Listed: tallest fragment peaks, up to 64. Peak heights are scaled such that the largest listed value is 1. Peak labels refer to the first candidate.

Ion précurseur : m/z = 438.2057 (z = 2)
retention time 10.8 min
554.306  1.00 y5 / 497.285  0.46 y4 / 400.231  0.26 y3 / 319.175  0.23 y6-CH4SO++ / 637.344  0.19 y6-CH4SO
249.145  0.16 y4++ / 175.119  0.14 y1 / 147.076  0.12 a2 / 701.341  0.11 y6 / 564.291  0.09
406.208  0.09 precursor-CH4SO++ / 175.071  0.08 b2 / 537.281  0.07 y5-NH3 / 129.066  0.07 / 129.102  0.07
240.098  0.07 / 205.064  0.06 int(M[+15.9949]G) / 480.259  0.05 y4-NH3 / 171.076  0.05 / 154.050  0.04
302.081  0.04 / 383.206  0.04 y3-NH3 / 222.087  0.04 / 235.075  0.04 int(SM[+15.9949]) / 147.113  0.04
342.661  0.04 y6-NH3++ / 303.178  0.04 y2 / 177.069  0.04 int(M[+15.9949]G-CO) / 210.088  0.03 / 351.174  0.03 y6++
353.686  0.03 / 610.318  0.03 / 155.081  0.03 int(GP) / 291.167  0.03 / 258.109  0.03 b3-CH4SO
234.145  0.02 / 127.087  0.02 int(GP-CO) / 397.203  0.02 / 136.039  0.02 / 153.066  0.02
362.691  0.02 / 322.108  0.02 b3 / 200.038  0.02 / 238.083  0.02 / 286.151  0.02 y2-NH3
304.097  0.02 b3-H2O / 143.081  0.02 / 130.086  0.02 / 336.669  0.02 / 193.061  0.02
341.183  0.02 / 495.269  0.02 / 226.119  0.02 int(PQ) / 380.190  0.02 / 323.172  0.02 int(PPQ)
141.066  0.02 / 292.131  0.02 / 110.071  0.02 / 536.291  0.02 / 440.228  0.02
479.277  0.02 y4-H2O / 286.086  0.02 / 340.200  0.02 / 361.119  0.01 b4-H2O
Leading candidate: SSM[+15.9949]GPPQR, confident
Modifications: oxidation on M3 | Chemical formula: C34H58N12O13S | Calculated monoisotopic mass: 874.3967 Da | Mass error: +0.2 ppm | Cleavages seen: 6 of 7 | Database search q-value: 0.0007 | Source protein: Large ribosomal subunit protein uL1 (RpL10Ab, Q9VTP4) | Protein positions: 208-215 | Organism: Drosophila melanogaster | Measured neutral mass: 874.397 Da | Order taken from the database: none

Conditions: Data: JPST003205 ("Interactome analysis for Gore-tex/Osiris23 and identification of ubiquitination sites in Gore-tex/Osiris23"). The sample derives from Drosophila melanogaster. Protease for the digest: trypsin.